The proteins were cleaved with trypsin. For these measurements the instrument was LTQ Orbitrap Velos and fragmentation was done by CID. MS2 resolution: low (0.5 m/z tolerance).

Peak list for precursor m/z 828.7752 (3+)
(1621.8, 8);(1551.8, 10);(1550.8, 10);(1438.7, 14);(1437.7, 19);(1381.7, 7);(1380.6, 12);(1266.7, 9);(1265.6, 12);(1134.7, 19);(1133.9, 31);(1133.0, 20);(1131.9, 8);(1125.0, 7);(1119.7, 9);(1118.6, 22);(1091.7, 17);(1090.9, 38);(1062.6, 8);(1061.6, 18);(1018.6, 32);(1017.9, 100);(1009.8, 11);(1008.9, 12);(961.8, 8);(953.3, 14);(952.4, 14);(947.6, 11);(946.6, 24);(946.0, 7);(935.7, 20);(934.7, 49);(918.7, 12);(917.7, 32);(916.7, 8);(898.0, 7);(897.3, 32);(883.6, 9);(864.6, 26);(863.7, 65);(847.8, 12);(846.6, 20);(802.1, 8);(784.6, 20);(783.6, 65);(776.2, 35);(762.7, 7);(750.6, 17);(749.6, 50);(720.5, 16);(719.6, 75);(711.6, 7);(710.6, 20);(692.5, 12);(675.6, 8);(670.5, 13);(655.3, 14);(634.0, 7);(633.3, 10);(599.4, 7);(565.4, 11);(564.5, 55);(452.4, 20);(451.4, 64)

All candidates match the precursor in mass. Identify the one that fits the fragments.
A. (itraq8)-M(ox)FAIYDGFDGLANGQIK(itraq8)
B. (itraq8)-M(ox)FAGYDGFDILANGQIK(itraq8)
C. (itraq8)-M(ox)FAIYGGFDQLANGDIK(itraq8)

Answer: A
Matched fragment ions of the b and y series: 17 for A, 14 for B and 7 for C.

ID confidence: 99%
Peak labels:
451.4 y(1)+
564.5 y(2)+
692.5 y(3)+
749.6 y(4)+
863.7 y(5)+
934.7 y(6)+
599.4 b(2)+
670.5 b(3)+
783.6 b(4)+
946.6 b(5)+
1061.6 b(6)+
1118.6 b(7)+
1265.6 b(8)+
633.3 b(8)++
1437.7 b(10)+
719.6 b(10)++
1550.8 b(11)+
776.2 b(11)++
1621.8 b(12)+
897.3 b(14)++
1017.9 b(16)++
846.6 y(5)-NH3+
916.7 y(6)-H2O+
917.7 y(6)-NH3+
710.6 b(10)-H2O++
565.4 y(2)+ iso1
750.6 y(4)+ iso1
784.6 b(4)+ iso1
847.8 y(5)-NH3+ iso1
864.6 y(5)+ iso1
918.7 y(6)-NH3+ iso1
935.7 y(6)+ iso1
947.6 b(5)+ iso1
1062.6 b(6)+ iso1
1119.7 b(7)+ iso1
1266.7 b(8)+ iso1
1438.7 b(10)+ iso1
1551.8 b(11)+ iso1